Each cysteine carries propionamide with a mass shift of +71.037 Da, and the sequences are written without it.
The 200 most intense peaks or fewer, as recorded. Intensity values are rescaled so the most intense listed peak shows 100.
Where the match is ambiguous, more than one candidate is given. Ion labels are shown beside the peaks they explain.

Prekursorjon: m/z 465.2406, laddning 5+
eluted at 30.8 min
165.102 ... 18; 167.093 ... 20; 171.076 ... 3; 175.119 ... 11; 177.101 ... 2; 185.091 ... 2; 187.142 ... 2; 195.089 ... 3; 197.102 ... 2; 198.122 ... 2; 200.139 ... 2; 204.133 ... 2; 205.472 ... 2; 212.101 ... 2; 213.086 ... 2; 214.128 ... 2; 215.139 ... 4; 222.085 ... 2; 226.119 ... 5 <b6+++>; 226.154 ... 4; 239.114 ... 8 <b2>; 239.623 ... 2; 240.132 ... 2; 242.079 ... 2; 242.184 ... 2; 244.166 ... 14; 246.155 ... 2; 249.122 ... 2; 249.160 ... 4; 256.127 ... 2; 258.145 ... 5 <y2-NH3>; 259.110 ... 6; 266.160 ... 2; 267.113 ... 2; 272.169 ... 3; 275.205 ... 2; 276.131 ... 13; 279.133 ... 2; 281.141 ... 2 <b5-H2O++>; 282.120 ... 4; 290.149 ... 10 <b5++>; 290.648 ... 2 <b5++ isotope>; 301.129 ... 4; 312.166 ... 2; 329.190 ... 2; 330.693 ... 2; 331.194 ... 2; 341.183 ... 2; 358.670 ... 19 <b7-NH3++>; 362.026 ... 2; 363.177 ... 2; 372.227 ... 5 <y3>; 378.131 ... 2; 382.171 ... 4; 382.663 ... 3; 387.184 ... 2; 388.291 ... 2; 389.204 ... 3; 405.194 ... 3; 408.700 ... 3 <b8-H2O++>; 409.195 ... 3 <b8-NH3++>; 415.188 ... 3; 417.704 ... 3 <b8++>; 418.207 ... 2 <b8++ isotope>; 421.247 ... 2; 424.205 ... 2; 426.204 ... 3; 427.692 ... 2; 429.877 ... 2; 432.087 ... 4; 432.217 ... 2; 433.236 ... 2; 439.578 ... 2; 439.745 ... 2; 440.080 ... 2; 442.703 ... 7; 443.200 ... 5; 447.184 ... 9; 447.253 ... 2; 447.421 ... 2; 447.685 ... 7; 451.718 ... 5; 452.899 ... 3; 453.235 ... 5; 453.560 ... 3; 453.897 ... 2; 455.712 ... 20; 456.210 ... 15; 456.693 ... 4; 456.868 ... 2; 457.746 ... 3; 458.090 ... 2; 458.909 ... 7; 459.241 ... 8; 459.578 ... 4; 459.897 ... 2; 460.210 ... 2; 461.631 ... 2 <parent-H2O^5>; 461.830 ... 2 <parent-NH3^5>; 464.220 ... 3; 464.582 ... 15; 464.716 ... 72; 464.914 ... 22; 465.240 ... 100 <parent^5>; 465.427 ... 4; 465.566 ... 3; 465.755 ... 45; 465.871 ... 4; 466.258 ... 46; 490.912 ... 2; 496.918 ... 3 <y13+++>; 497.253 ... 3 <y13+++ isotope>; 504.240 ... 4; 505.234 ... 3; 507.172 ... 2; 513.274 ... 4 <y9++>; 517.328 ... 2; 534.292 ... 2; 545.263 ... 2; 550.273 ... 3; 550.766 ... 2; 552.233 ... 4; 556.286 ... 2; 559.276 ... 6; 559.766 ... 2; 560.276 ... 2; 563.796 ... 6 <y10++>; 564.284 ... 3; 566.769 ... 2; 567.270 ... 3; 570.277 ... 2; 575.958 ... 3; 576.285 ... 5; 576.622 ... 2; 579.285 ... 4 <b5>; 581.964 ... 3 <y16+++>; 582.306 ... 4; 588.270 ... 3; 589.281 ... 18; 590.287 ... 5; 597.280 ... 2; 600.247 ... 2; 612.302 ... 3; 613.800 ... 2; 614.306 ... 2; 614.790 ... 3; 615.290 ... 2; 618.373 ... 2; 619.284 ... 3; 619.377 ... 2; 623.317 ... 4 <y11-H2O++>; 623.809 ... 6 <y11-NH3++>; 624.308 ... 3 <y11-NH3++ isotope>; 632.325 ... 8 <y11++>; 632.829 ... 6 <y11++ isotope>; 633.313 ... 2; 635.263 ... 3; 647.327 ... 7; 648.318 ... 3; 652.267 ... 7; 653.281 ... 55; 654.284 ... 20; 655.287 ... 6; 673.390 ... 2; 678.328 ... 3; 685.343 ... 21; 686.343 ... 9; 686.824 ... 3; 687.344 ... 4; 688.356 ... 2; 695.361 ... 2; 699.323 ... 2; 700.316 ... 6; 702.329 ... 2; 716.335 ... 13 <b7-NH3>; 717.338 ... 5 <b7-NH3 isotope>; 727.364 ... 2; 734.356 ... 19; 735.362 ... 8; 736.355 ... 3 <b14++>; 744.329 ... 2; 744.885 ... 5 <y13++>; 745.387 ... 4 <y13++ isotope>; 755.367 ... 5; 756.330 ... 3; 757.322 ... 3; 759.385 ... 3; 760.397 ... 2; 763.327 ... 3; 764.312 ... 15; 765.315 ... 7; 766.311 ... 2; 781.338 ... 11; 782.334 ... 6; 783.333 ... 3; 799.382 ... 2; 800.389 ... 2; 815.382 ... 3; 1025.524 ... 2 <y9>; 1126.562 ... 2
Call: THKPDPGTPQHTSSRPPEPQK
Match probability: 0.90
Mods: none
Elemental formula: C99H156N32O33
Matched intensity: 21%
From protein: Tight junction protein 2 (TJP2, Q9UDY2)
Neutral mass: 2321.167 Da
Residues whose order the peaks leave open: T1-H2, K3-D5, G7-T8, P9-Q10, R15-E18, P19-K21

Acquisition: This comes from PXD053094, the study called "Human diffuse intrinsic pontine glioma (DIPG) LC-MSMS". The biological source of the sample is Homo sapiens. Protease for the digest: trypsin. Acquisition details: instrument Q Exactive HF, fragmentation HCD.